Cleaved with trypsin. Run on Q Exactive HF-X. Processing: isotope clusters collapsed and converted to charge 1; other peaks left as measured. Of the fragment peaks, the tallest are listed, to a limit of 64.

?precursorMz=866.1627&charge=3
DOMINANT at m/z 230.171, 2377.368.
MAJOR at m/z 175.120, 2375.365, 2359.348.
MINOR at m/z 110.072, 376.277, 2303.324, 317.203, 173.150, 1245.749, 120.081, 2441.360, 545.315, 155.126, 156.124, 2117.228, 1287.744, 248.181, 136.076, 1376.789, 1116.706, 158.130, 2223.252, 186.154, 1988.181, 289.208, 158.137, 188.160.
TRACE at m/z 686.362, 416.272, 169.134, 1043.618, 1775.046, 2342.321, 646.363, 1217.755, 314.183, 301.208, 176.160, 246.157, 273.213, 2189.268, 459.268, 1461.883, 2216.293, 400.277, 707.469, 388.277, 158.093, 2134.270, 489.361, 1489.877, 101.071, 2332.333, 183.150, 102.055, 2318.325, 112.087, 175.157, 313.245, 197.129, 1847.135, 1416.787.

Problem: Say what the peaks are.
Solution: 175.120 -> y_1+, 246.157 -> y_2+, 459.268 -> y_4+, 317.203 -> b_1+, 416.272 -> b_2+, 545.315 -> b_3+, 646.363 -> b_4+, 1116.706 -> b_6+, 1245.749 -> b_7+, 1376.789 -> b_8+, 1489.877 -> b_9+, 1847.135 -> b_10+, 158.093 -> y_1-NH3+, 686.362 -> y_7-CH4SO+, 1043.618 -> y_8-CH4SO+, 1287.744 -> y_10-CH4SO+, 1416.787 -> y_11-CH4SO+, 1988.181 -> y_14-CH4SO+, 2117.228 -> y_15-CH4SO+, 2216.293 -> y_16-CH4SO+, 289.208 -> a_1+, 388.277 -> a_2+, 1217.755 -> a_7+, 1461.883 -> a_9+, 102.055 -> Imm-E, 112.087 -> Imm-R-NH3, 230.171 -> intact tag

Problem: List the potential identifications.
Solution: (tmt)-SVETLK(tmt)EMIK(tmt)SGM(ox)NVAR (0.98)

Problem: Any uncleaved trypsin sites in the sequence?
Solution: Total missed: 2 (after K6 and K10).

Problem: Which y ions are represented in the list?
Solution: y1, y2 and y4.

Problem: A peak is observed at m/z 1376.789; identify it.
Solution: The peak at m/z 1376.789 is assigned to b_8+, which represents the first 8 residues (SVETLKEM), charge 1+.

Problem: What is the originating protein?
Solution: Pyruvate kinase PKM (PKM, P14618), residues 57 to 73.